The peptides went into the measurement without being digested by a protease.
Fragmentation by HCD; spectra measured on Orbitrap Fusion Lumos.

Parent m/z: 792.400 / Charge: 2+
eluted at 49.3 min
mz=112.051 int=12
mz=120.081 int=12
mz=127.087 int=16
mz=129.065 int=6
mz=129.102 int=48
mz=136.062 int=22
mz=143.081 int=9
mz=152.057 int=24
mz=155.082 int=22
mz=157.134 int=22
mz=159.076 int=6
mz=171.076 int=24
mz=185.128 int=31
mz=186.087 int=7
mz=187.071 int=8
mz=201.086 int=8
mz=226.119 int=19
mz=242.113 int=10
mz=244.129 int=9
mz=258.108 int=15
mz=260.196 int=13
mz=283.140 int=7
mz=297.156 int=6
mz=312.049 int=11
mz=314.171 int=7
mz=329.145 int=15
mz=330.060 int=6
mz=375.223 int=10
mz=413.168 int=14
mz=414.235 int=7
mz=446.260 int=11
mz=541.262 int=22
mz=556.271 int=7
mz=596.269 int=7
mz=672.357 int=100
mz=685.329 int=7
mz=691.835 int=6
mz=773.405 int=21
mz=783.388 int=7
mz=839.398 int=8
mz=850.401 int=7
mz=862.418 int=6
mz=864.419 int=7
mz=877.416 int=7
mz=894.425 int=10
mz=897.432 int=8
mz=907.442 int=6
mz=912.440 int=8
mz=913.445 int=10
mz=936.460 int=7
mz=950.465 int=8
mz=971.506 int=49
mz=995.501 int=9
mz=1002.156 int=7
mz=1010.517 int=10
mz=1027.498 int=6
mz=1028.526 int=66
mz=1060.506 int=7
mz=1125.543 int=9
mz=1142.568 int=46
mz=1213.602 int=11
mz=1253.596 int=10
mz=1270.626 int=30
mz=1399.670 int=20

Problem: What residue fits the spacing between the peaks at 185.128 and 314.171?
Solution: They sit 129.043 apart, and that matches glutamate (E) (residue mass 129.043).

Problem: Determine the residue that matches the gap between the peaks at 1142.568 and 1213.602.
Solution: Measured gap 71.034 versus residue mass 71.037: a match to alanine (A).

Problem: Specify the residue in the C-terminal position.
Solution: Leucine or isoleucine (L/I)

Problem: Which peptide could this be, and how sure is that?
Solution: IAEGANGPTTPEADKI
How sure: 0.99

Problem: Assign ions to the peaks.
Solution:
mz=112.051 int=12 [none]
mz=120.081 int=12 [none]
mz=127.087 int=16 [int(GP-CO)]
mz=129.065 int=6 [int(GA)]
mz=129.102 int=48 [none]
mz=136.062 int=22 [none]
mz=143.081 int=9 [none]
mz=152.057 int=24 [none]
mz=155.082 int=22 [int(GP)]
mz=157.134 int=22 [a2]
mz=159.076 int=6 [int(EG-CO)]
mz=171.076 int=24 [none]
mz=185.128 int=31 [b2]
mz=186.087 int=7 [int(AN)]
mz=187.071 int=8 [int(EG)]
mz=201.086 int=8 [int(AE)]
mz=226.119 int=19 [none]
mz=242.113 int=10 [none]
mz=244.129 int=9 [int(DK)]
mz=258.108 int=15 [int(AEG)]
mz=260.196 int=13 [y2]
mz=283.140 int=7 [none]
mz=297.156 int=6 [none]
mz=312.049 int=11 [none]
mz=314.171 int=7 [b3]
mz=329.145 int=15 [int(AEGA)]
mz=330.060 int=6 [none]
mz=375.223 int=10 [y3]
mz=413.168 int=14 [int(PEAD)]
mz=414.235 int=7 [none]
mz=446.260 int=11 [y4]
mz=541.262 int=22 [int(PEADK)]
mz=556.271 int=7 [b6]
mz=596.269 int=7 [b7-NH3]
mz=672.357 int=100 [y6]
mz=685.329 int=7 [none]
mz=691.835 int=6 [none]
mz=773.405 int=21 [y7]
mz=783.388 int=7 [precursor-H2O²⁺]
mz=839.398 int=8 [none]
mz=850.401 int=7 [none]
mz=862.418 int=6 [none]
mz=864.419 int=7 [none]
mz=877.416 int=7 [none]
mz=894.425 int=10 [b10-H2O]
mz=897.432 int=8 [none]
mz=907.442 int=6 [none]
mz=912.440 int=8 [b10]
mz=913.445 int=10 [none]
mz=936.460 int=7 [none]
mz=950.465 int=8 [none]
mz=971.506 int=49 [y9]
mz=995.501 int=9 [none]
mz=1002.156 int=7 [none]
mz=1010.517 int=10 [y10-H2O]
mz=1027.498 int=6 [none]
mz=1028.526 int=66 [y10]
mz=1060.506 int=7 [none]
mz=1125.543 int=9 [y11-NH3]
mz=1142.568 int=46 [y11]
mz=1213.602 int=11 [y12]
mz=1253.596 int=10 [y13-NH3]
mz=1270.626 int=30 [y13]
mz=1399.670 int=20 [y14]